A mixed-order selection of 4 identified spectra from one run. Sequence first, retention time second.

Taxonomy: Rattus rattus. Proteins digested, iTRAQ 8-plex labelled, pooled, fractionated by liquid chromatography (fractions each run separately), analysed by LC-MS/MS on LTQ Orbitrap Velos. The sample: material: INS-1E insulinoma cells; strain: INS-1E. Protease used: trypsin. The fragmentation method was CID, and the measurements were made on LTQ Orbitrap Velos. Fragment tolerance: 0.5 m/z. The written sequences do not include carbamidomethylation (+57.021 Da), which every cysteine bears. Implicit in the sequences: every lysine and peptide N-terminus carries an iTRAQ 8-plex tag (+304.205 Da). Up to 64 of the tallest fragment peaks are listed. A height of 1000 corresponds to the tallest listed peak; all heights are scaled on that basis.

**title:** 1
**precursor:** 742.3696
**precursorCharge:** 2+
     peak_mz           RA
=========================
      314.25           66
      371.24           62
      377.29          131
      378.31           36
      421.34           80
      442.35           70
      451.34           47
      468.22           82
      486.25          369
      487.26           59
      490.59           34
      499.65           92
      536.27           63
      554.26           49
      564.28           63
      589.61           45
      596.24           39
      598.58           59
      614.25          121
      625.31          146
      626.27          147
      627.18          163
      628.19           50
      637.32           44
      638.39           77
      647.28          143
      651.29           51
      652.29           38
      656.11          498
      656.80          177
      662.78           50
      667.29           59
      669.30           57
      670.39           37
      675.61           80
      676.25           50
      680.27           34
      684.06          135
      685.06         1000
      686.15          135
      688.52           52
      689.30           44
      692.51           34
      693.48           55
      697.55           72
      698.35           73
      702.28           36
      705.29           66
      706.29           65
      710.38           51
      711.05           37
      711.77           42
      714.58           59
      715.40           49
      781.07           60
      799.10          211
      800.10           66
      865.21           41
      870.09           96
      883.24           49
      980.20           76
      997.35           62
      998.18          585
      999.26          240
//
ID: HTAAPTDPTDGP
Estimated probability: 0.99
Fragment ions: 486.25 y5, 799.10 y8, 870.09 y9, 614.25 b3, 685.06 b4, 883.24 b6, 998.18 b7, 499.65 b7^2, 656.11 b10^2, 684.06 y7-18, 781.07 y8-18, 596.24 b3-18, 667.29 b4-18, 865.21 b6-18, 980.20 b7-18, 487.26 y5+i, 686.15 b4+i, 800.10 y8+i, 999.26 b7+i
RT (min): 14.7

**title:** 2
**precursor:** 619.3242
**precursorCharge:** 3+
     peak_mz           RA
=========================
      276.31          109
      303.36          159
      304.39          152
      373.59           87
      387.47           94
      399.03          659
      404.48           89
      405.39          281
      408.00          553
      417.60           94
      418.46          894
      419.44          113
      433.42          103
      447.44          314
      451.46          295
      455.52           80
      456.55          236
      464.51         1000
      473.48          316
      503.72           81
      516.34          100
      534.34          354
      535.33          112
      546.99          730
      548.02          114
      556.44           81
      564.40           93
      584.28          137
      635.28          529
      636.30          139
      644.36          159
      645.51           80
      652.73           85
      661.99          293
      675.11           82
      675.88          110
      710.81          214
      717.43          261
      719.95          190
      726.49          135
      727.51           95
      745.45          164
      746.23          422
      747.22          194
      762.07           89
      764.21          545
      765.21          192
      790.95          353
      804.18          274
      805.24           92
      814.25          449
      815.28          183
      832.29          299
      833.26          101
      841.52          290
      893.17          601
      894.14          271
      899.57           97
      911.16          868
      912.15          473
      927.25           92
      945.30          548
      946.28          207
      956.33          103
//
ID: LPETSLFETEETR
Estimated probability: 0.99
Fragment ions: 534.34 y4, 635.28 y5, 764.21 y6, 911.16 y7, 556.44 y9^2, 719.95 y12^2, 644.36 b3, 745.45 b4, 945.30 b6, 473.48 b6^2, 546.99 b7^2, 661.99 b9^2, 726.49 b10^2, 790.95 b11^2, 841.52 b12^2, 717.43 b10-18^2 or a4, 832.29 b5 or b12-18^2, 535.33 y4+i, 636.30 y5+i, 645.51 b3+i, 765.21 y6+i, 912.15 y7+i, 946.28 b6+i
RT (min): 51.4

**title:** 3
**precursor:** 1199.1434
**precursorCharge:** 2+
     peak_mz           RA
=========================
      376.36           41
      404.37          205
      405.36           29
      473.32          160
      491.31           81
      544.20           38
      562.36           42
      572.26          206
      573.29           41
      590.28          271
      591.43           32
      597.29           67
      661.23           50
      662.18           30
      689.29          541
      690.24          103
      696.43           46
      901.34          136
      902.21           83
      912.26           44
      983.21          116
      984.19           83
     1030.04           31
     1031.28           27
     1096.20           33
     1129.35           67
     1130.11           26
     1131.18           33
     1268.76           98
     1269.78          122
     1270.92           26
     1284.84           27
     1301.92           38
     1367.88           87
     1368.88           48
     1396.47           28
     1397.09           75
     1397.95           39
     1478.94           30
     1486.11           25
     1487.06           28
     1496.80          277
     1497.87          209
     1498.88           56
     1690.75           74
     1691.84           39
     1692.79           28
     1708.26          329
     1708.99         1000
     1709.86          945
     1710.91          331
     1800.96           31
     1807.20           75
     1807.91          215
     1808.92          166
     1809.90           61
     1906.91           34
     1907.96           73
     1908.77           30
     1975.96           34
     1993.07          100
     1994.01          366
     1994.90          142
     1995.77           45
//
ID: VSVVPDEVATIASEVTSFSR
Estimated probability: 0.99
Fragment ions: 597.29 y5, 696.43 y6, 912.26 y8, 983.21 y9, 1268.76 y12, 1367.88 y13, 1496.80 y14, 1708.99 y16, 1807.91 y17, 1906.91 y18, 1994.01 y19, 404.37 b1, 491.31 b2, 590.28 b3, 689.29 b4, 901.34 b6, 1301.92 b10, 1800.96 b15, 1478.94 y14-18, 1690.75 y16-18, 1975.96 y19-18, 473.32 b2-18, 572.26 b3-18, 376.36 a1, 562.36 a3, 405.36 b1+i, 573.29 b3-18+i, 591.43 b3+i, 690.24 b4+i, 902.21 b6+i, 984.19 y9+i, 1368.88 y13+i, 1497.87 y14+i, 1709.86 y16+i, 1808.92 y17+i, 1994.90 y19+i
RT (min): 71.4

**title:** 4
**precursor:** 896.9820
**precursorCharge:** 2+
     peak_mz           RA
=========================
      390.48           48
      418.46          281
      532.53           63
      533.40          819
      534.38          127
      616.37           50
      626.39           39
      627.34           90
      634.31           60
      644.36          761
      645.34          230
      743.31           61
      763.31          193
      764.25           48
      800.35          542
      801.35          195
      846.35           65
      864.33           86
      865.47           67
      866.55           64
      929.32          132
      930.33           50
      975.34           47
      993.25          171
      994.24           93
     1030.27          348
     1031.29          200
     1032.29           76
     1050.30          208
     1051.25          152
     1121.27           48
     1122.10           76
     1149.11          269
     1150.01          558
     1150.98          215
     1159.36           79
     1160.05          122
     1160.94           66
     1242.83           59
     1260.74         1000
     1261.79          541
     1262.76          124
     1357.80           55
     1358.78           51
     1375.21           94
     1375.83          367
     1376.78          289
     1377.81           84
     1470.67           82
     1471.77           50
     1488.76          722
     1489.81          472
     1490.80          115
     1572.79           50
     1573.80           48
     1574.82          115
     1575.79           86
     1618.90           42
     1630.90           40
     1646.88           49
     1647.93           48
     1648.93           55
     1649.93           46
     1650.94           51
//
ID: LDTETEGVPSTAIR
Estimated probability: 0.99
Fragment ions: 644.36 y6, 743.31 y7, 800.35 y8, 929.32 y9, 1030.27 y10, 1159.36 y11, 1260.74 y12, 1375.83 y13, 418.46 b1, 533.40 b2, 634.31 b3, 763.31 b4, 864.33 b5, 993.25 b6, 1050.30 b7, 1618.90 b13, 626.39 y6-18, 627.34 y6-17, 616.37 b3-18, 846.35 b5-18, 975.34 b6-18, 534.38 b2+i, 645.34 y6+i, 764.25 b4+i, 801.35 y8+i, 930.33 y9+i, 994.24 b6+i, 1031.29 y10+i, 1051.25 b7+i, 1261.79 y12+i, 1376.78 y13+i
RT (min): 42.1